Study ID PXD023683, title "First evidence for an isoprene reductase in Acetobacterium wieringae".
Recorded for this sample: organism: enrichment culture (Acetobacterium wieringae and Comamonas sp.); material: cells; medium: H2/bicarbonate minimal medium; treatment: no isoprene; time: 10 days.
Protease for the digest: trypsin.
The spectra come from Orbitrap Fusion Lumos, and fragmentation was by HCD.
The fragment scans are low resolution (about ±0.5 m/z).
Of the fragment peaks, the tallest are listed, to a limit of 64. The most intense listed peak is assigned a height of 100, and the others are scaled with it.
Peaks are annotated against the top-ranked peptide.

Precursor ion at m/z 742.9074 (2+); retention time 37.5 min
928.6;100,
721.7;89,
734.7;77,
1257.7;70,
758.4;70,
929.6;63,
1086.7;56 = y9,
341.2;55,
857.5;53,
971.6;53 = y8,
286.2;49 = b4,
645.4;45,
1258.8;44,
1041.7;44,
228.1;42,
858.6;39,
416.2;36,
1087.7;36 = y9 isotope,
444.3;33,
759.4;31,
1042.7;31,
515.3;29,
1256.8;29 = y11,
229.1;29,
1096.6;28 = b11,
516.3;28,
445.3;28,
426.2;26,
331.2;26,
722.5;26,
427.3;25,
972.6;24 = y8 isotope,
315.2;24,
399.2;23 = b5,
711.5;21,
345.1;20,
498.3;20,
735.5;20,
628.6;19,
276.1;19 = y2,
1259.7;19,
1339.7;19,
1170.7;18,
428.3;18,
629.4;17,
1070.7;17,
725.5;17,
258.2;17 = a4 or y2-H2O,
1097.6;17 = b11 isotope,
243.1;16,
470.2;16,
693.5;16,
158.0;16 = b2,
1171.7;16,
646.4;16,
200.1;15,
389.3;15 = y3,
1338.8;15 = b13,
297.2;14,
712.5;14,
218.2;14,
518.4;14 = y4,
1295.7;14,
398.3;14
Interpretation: (carb)-GGAGIDALRLELEK
Probability correct: 0.85
Could also be: something unlisted [0.15]
Modifications: carbamylation on the N-terminus | Formula: C63H109N19O22 | Calculated monoisotopic mass: 1483.7995 Da | Precursor mass error: +0.5 ppm | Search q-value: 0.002 | Measured neutral mass: 1483.800 Da